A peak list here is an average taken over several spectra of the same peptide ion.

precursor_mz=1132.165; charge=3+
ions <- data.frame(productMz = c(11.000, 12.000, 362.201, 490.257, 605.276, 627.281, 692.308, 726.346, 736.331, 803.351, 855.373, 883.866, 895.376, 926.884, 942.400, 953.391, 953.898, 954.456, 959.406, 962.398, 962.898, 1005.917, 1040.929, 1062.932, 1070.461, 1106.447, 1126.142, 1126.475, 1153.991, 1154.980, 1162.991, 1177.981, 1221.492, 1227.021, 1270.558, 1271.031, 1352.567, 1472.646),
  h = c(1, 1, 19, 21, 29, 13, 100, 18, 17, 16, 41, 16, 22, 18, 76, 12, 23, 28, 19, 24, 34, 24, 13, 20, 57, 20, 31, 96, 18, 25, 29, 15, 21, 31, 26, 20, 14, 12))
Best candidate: SAMHTVVEVSSADYGAC(cam)SASNSIQSYSDQNTK [confident, 99%]
Elemental formula: C138H216N40O56S2; Calculated monoisotopic mass: 3393.4725 Da; Explained intensity: 88%; Residues whose order the peaks leave open: S1-V6, S10-D13, G15-A16, C17-S18, S25-Y26, N30-K32
Peaks accounted for: 362.201 -> y3 +NTK, 490.257 -> y4 +Q, 605.276 -> y5 +D, 692.308 -> y6 +S, 942.400 -> y8 +SY, 1070.461 -> y9 +Q, 1270.558 -> y11 +SI, 736.331 -> y13++ +SN, 895.376 -> y16++ +C(cam)SA, 959.406 -> y18++ +GA, 1040.929 -> y19++ +Y, 627.281 -> b6, 726.346 -> b7 +V, 855.373 -> b8 +E, 954.456 -> b9 +V, 803.351 -> b16++, 926.884 -> b18++ +C(cam)S, 962.398 -> b19++ +A, 1005.917 -> b20++ +S, 1062.932 -> b21++ +N, 1106.447 -> b22++ +S, 1162.991 -> b23++ +I, 1227.021 -> b24++ +Q, 953.391 -> b19-H2O++, 1153.991 -> b23-H2O++, 1126.142 -> parent-H2O+++, 1126.475 -> parent-NH3+++, 953.898 -> b19-H2O++ 13C, 962.898 -> b19++ 13C

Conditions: The sample was prepared from Zea mays. Method used for fragmentation: CID.